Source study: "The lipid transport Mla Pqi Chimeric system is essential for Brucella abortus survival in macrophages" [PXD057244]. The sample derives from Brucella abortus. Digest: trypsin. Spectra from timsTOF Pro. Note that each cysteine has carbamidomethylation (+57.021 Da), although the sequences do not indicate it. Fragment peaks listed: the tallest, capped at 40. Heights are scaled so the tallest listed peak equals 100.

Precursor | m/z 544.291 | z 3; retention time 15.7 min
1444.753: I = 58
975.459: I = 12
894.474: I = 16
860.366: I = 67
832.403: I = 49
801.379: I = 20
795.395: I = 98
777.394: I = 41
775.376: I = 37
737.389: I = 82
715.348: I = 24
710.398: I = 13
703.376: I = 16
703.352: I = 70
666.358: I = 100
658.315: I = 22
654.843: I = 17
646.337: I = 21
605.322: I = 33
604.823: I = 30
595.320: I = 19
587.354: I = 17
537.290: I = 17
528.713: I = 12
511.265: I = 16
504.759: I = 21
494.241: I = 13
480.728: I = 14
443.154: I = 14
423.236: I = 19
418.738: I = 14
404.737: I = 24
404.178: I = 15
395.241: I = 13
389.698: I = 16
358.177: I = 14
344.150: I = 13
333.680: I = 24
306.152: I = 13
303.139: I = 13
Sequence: VSHVVTGGVEAYREK (99%)
Calculated mass: 1629.8475 Da | Intensity explained: 53% | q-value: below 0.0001 | Protein's organism: Brucella abortus | Stretches of unproven order: H3-V4, V5-T6, Y12-K15
Fragment annotation: 595.320: y4, 666.358: y5, 333.680: y5²⁺, 795.395: y6, 894.474: y7, 504.759: y9²⁺, 604.823: y11²⁺, 1444.753: y13, 511.265: y14³⁺, 423.236: b4, 737.389: b8, 418.738: b9²⁺, 777.394: y6-H2O, 389.698: y6-NH3²⁺, 306.152: b3-H2O, 395.241: a4, 605.322: y11²⁺+i